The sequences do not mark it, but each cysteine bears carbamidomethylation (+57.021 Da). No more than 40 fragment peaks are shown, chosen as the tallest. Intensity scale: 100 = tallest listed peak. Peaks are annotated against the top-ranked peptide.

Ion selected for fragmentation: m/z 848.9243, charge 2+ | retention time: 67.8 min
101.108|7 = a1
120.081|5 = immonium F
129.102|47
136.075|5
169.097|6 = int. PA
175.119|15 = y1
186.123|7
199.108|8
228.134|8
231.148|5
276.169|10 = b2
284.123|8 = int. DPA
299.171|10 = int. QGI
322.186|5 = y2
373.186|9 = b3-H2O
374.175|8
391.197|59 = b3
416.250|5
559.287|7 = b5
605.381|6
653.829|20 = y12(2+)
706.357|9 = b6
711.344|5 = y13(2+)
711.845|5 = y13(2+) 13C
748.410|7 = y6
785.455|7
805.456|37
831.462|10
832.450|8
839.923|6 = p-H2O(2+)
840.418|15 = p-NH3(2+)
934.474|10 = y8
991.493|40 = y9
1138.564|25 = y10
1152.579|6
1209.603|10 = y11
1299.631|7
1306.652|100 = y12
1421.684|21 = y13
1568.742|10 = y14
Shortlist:
* KFDPAFGGEQQGIFR (prob. 0.99)
PTMs: none
Elemental formula: C78H113N21O22
Theoretical neutral mass: 1695.8369 Da
Error: -1.7 ppm

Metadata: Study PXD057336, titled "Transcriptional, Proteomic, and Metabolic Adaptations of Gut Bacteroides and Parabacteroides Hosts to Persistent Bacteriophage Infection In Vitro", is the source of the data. For digestion, trypsin was used. Fragmentation by HCD; spectra measured on Orbitrap Exploris 480.